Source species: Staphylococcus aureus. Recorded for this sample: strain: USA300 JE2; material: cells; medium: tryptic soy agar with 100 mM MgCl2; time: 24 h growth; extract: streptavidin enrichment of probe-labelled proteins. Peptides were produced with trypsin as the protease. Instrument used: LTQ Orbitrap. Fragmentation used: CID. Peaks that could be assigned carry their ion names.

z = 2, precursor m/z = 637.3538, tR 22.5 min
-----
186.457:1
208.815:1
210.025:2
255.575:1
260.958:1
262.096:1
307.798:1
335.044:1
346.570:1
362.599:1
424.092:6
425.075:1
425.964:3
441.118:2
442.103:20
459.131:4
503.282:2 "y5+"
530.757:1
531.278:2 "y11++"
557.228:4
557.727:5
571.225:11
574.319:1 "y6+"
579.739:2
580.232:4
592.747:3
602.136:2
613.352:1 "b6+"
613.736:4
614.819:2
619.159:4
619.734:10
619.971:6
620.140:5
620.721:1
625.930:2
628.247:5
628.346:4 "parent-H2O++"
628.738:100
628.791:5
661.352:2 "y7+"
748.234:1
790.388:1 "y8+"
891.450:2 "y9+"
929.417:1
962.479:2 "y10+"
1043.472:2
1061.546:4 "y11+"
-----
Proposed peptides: {"VIVATESAVDAAK": "90%"}
Calculated mass: 1272.6925 Da; Precursor mass error: +0.4 ppm; Matched intensity: 9%; Bonds covered: 7 of 12; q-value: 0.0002; Measured neutral mass: 1272.693 Da; Stretches of unproven order: V1-I2, V9-K13